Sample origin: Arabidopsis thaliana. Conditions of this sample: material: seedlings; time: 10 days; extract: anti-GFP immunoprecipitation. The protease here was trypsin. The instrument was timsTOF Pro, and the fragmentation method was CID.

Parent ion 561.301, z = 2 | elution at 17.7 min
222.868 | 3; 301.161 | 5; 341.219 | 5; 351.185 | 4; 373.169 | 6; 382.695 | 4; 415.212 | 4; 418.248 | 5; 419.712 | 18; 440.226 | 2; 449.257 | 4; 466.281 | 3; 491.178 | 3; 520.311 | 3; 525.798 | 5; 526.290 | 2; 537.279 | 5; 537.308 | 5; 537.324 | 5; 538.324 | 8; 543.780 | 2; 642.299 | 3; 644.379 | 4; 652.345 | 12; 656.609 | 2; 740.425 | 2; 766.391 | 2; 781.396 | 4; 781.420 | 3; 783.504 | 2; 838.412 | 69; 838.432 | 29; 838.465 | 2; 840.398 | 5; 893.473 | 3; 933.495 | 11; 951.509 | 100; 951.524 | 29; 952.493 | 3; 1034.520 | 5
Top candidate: AVLGEDAYKR - 0.99
Matched intensity: 59%
Bond coverage: 6 of 9
Fragment assignments: 951.509 = y_8, 838.412 = y_7, 419.712 = y_7^2+, 652.345 = y_5, 933.495 = y_8-H2O, 537.308 = y_4, 341.219 = b_4, 449.257 = y_3-NH3, 781.396 = y_6, 466.281 = y_3